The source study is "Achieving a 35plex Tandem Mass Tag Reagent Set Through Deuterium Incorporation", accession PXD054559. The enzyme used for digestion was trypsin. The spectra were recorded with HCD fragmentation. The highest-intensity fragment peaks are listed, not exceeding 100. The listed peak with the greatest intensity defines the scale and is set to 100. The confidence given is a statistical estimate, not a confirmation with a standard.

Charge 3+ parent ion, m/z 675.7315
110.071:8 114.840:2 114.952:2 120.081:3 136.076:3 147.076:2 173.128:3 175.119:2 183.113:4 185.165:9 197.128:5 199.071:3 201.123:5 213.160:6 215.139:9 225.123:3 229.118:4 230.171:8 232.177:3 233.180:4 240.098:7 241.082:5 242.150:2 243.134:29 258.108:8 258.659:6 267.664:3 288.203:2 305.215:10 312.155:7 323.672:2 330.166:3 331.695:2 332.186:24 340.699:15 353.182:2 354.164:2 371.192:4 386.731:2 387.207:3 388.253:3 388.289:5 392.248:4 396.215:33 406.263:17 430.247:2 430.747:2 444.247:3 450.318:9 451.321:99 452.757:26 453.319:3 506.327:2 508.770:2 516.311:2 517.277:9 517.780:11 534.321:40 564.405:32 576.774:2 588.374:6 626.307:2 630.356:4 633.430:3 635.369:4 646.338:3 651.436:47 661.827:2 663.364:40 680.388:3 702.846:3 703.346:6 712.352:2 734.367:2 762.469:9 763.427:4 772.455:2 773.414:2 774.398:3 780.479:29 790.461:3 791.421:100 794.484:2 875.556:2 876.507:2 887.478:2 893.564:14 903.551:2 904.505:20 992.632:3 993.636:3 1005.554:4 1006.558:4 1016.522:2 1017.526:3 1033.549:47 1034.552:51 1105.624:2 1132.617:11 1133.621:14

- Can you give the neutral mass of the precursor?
  2024.173 Da. Working: subtract the proton mass 1.00728 from the m/z, then multiply by 3.

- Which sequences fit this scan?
  [+304.2071]-TQEQLEVLESLK[+304.2071]
Estimated probability: 99%

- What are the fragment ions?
    173.128 internal SL-CO
  183.113 internal SL-H2O
  185.165 internal VL-CO
  201.123 internal SL
  213.160 internal VL
  215.139 internal LE-CO
  225.123 internal LE-H2O
  229.118 internal EV
  240.098 internal QE-H2O
  242.150 internal QL
  243.134 internal LE
  258.108 internal QE
  305.215 cleaved tag
  312.155 internal LES-H2O
  330.166 internal LES
  353.182 internal EQL-H2O
  371.192 internal EQL
  406.263 b1
  451.321 y1
  506.327 a2
  516.311 b2-H2O
  534.321 b2
  564.405 y2
  633.430 y3-H2O
  635.369 a3
  646.338 b3-NH3
  651.436 y3
  663.364 b3
  762.469 y4-H2O
  763.427 a4
  773.414 b4-H2O
  774.398 b4-NH3
  780.479 y4
  791.421 b4
  875.556 y5-H2O
  876.507 a5
  887.478 b5-NH3
  893.564 y5
  904.505 b5
  992.632 y6
  993.636 y6 M+1
  1005.554 a6
  1006.558 a6 M+1
  1016.522 b6-NH3
  1017.526 b6-NH3 M+1
  1033.549 b6
  1034.552 b6 M+1
  1132.617 b7
  1133.621 b7 M+1

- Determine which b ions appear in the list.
  b1, b2, b3, b4, b5, b6 and b7.

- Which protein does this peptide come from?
  Huntingtin-interacting protein 1 (HIP1, O00291), residues 528 to 539.

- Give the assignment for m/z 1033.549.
  m/z 1033.549 is labelled b6, which refers to the first 6 residues (TQEQLE), charge 1+.